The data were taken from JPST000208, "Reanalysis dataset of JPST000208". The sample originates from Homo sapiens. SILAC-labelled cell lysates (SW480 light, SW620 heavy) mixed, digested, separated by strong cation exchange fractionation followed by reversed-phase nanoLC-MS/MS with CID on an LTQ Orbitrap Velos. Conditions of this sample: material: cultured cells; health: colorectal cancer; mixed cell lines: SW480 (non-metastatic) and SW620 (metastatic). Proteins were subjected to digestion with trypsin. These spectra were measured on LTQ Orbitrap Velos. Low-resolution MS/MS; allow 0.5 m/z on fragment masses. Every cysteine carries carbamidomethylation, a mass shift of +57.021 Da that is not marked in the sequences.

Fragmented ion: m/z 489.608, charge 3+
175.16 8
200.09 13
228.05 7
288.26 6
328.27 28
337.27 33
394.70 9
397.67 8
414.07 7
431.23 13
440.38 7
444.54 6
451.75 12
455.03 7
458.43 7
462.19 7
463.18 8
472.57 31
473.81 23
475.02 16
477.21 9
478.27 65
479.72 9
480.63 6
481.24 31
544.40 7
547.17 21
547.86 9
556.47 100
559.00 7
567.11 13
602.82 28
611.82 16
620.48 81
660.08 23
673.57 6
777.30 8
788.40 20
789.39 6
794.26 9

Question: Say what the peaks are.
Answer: y1 +R (175.16), y3 +QK (431.23), y4 +L (544.40), y5 2+ +E (337.27), y6 +D (788.40), y6 2+ (394.70), y7 2+ +V (444.54), y9 2+ +HS (556.47), y10 2+ +K (620.48), y11 3+ +L (451.75), b2 +NL (228.05), b7 (794.26), b7 2+ (397.67), b8 2+ +E (462.19), a2 (200.09), a3 (328.27), y6 13C (789.39)

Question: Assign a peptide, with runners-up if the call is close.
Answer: NLKHSVDELQKR, probability 99%

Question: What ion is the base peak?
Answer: Peak at m/z 556.47, assigned y9 2+: the last 9 residues (HSVDELQKR), charge 2+.

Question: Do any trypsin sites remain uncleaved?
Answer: Yes: after K3 and K11 (2 in all).